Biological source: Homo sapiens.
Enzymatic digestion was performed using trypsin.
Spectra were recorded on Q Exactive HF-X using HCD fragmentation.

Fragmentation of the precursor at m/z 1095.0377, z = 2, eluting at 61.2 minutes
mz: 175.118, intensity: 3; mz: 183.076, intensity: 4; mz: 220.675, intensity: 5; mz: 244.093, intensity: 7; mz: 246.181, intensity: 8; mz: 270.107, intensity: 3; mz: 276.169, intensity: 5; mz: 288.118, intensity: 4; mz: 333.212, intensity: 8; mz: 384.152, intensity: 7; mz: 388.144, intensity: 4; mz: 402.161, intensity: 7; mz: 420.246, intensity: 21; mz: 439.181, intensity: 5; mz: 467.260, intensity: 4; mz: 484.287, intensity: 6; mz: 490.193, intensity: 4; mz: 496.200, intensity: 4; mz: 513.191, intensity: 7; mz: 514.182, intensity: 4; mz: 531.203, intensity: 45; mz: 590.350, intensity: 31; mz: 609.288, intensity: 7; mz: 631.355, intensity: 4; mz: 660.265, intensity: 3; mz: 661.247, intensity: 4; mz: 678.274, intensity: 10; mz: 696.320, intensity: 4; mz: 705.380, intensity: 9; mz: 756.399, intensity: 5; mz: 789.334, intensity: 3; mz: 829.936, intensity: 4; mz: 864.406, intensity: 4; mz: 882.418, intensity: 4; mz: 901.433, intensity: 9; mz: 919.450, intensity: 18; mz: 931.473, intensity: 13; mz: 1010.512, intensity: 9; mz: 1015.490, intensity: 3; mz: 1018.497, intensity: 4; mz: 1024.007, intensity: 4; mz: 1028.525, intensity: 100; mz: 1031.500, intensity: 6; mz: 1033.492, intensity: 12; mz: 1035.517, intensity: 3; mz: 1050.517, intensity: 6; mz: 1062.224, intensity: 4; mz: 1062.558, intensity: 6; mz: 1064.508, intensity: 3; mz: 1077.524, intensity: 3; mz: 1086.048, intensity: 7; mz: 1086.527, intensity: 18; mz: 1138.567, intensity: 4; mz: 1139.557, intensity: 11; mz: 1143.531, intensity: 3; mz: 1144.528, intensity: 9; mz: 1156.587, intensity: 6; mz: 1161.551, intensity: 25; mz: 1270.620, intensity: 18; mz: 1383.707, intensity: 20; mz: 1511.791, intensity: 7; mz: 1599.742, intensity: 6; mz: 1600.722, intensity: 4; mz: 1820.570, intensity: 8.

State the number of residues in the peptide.
20 amino acid residues.

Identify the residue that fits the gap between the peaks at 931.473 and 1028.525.
Subtraction gives 97.052, which matches the residue mass of proline (P) (97.053).

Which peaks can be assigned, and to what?
183.076 -> b_2-18, 244.093 -> internal NE, 246.181 -> y_2, 270.107 -> b_3-18, 276.169 -> internal FK, 288.118 -> b_3, 333.212 -> y_3, 384.152 -> b_4-18, 388.144 -> internal GSNE, 402.161 -> b_4, 420.246 -> y_4, 439.181 -> internal PPED, 484.287 -> internal KLNQ, 496.200 -> internal PPEDG, 513.191 -> b_5-18, 514.182 -> b_5-17, 531.203 -> b_5, 590.350 -> y_6, 609.288 -> internal PPEDGI, 660.265 -> b_6-18, 661.247 -> b_6-17, 678.274 -> b_6, 705.380 -> y_7, 756.399 -> y_14(2+), 789.334 -> b_7-17, 829.936 -> y_15(2+), 901.433 -> b_8-18, 919.450 -> b_8, 931.473 -> y_9, 1010.512 -> y_10-18, 1015.490 -> b_9-18, 1028.525 -> y_10, 1033.492 -> b_9, 1086.527 -> precursor-17(2+), 1138.567 -> y_11-18, 1139.557 -> y_11-17, 1143.531 -> b_10-18, 1144.528 -> b_10-17, 1156.587 -> y_11, 1161.551 -> b_10, 1270.620 -> y_12, 1383.707 -> y_13, 1511.791 -> y_14

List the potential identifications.
[+42.0106]-TGSNEFKLNQPPEDGISSVK
P(correct): 0.99
Other possibilities: none found

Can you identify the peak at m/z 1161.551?
The annotation at m/z 1161.551 is b_10, which stands for the first 10 residues (TGSNEFKLNQ), charge 1+.

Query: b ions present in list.
b3, b4, b5, b6, b8, b9 and b10.

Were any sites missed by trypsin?
1: after K7.

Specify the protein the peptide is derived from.
Mitotic checkpoint protein BUB3 (BUB3, O43684), residues 2 to 21.